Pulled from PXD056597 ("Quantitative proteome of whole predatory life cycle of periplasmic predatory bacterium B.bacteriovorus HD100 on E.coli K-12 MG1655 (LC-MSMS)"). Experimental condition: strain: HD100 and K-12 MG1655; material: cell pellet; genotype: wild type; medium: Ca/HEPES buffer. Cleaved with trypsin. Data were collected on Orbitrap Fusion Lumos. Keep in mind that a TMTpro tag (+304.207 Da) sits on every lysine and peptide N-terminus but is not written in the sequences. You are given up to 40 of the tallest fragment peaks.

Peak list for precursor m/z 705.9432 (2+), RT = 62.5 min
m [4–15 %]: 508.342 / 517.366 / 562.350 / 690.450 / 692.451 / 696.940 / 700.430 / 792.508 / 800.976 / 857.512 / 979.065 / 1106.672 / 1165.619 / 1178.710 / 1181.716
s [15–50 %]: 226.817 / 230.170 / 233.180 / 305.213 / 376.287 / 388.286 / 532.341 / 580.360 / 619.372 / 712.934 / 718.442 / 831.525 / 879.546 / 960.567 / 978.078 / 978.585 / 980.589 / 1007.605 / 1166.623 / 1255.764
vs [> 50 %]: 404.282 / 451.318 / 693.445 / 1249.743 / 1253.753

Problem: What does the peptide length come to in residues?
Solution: A total of 7 residues.

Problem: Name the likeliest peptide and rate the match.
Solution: {"VQSVLEK": "high"}

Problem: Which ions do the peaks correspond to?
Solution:
* 404.282 = b(1)
* 451.318 = y(1)
* 693.445 = y(3)
* 305.213 = whole tag
* 580.360 = y(2)
* 532.341 = b(2)
* 960.567 = b(6)
* 376.287 = a(1)
* 718.442 = b(4)
* 831.525 = b(5)
* 879.546 = y(5)
* 619.372 = b(3)
* 1007.605 = y(6)
* 792.508 = y(4)
* 696.940 = prec-H2O++
* 700.430 = b(4)-H2O
* 690.450 = a(4)
* 562.350 = y(2)-H2O

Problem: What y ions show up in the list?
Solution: y1, y2, y3, y4, y5 and y6.

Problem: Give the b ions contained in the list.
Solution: b1, b2, b3, b4, b5 and b6.

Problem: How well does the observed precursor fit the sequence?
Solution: With a calculated m/z of 705.9442, the error comes to -1.5 ppm.

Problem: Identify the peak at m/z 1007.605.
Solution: m/z 1007.605, ion y(6), the last 6 residues (QSVLEK), charge 1+.